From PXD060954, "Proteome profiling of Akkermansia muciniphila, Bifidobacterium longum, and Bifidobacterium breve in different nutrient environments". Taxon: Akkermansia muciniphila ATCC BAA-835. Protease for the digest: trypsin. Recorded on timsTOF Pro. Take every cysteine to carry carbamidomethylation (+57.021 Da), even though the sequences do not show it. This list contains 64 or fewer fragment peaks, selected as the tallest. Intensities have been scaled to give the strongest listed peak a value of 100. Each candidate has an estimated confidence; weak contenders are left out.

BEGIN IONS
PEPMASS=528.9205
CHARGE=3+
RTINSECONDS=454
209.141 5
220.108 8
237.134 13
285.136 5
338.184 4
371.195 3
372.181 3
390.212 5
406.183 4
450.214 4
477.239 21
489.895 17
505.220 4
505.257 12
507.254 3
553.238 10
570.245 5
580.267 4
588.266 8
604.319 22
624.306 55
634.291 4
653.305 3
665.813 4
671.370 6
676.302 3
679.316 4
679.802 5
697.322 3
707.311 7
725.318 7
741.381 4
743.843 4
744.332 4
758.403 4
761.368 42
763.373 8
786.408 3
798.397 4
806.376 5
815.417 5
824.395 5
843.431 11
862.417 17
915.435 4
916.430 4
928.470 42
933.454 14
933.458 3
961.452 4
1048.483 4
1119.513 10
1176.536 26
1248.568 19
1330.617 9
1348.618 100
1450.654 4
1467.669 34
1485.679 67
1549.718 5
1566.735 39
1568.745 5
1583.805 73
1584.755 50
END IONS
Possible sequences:
1) VHTAGADATHFSNTR, secure, 99%
Error: -2.8 ppm
Backbone bonds with an ion: 12 of 14
Protein match: Alpha-1,3-galactosidase B (glaB, B2UNU8)
Position in protein: 487-501
Taxon: Akkermansia muciniphila
Measured neutral mass: 1583.740 Da
Residues the ladder does not order: N13-R15
Marked peaks: 209.14: a2 | 237.13: b2 | 285.14: internal-HF | 338.18: b3 | 372.18: y6-H2O++ | 390.21: y3 | 450.21: y13+++ | 477.24: y4 | 580.27: y11-NH3++ | 624.31: y5 | 634.29: b7-H2O | 665.81: y13-H2O++ | 697.32: b14-NH3++ | 744.33: y6-NH3 | 761.37: y6 | 806.38: b9-H2O | 824.40: b9 | 862.42: y7 | 915.44: y8-H2O | 916.43: y8-NH3 | 933.45: y8 | 961.45: b10 | 1048.48: y9 | 1119.51: y10 | 1176.54: y11 | 1330.62: y13-H2O | 1348.62: y13 | 1467.67: y14-H2O | 1485.68: y14 | 1584.76: parent
Likely co-fragmented peptide: RLQEGTTGHVVCAR (3+, m/z 528.61): 406.18: y3 | 505.26: y4 | 604.32: y5 | 741.38: y6 | 786.41: b7 | 843.43: b8